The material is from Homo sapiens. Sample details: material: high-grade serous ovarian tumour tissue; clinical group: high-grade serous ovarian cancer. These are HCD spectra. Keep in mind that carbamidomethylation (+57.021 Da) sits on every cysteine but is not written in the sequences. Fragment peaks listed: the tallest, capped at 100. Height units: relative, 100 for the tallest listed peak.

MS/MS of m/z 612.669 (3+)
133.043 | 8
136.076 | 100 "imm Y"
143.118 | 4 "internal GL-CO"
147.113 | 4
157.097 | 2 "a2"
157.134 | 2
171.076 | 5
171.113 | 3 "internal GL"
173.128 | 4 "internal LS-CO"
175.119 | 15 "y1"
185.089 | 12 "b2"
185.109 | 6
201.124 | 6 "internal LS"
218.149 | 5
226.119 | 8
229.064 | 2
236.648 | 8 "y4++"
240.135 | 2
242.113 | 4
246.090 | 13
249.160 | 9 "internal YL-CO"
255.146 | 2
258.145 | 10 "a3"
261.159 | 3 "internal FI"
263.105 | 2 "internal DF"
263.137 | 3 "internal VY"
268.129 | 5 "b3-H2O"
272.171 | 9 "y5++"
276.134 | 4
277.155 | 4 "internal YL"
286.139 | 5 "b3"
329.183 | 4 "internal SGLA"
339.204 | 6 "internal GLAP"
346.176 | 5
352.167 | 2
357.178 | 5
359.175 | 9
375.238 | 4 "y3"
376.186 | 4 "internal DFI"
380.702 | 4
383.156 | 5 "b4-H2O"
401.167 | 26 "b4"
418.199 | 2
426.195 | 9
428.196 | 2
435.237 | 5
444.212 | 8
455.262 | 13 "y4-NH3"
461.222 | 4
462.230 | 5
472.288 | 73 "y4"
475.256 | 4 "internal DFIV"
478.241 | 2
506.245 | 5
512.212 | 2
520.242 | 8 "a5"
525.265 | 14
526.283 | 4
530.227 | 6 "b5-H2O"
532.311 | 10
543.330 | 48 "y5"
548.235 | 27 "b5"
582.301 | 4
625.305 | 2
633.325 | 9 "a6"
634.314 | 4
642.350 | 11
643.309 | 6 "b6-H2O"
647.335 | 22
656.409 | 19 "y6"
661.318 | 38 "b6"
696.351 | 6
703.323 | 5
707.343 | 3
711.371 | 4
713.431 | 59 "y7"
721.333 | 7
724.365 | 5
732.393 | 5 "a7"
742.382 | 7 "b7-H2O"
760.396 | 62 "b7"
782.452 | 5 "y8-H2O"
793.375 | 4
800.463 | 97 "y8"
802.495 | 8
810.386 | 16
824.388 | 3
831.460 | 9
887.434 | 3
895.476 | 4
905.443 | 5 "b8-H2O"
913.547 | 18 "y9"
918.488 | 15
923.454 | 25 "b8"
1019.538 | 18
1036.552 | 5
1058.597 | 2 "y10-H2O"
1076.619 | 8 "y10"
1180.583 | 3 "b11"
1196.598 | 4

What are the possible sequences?
PSTDFIVYLSGLAPSIR
How sure: 99%

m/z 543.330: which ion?
The signal at m/z 543.330 is annotated y5: the last 5 residues (APSIR), charge 1+.